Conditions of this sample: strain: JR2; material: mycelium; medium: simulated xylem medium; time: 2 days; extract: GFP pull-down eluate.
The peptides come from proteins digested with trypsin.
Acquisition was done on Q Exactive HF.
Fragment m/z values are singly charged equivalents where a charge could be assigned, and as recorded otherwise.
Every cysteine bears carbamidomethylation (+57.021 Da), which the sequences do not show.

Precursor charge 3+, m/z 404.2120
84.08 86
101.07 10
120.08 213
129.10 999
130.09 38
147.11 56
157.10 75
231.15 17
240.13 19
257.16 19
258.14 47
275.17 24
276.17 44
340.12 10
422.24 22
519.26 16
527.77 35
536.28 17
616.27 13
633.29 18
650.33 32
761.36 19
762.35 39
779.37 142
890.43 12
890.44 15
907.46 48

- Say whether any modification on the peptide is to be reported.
  No modification to report.

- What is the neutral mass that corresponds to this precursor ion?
  The neutral mass is 1209.614 Da, from (m/z − 1.00728) × 3.

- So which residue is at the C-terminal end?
  Lysine, symbol K.

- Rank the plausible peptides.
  {"GVFKENNFQK": "confident"}

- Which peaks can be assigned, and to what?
  84.08 [imm. K-NH3], 101.07 [imm. Q], 120.08 [imm. F], 129.10 [a2], 130.09 [y1-NH3], 147.11 [y1], 157.10 [b2], 257.16 [y2-H2O], 258.14 [y2-NH3], 275.17 [y2], 276.17 [a3], 422.24 [y3], 519.26 [y4-NH3], 527.77 [y8^2], 536.28 [y4], 633.29 [y5-NH3], 650.33 [y5], 761.36 [y6-H2O], 762.35 [y6-NH3], 779.37 [y6], 890.44 [y7-NH3], 907.46 [y7]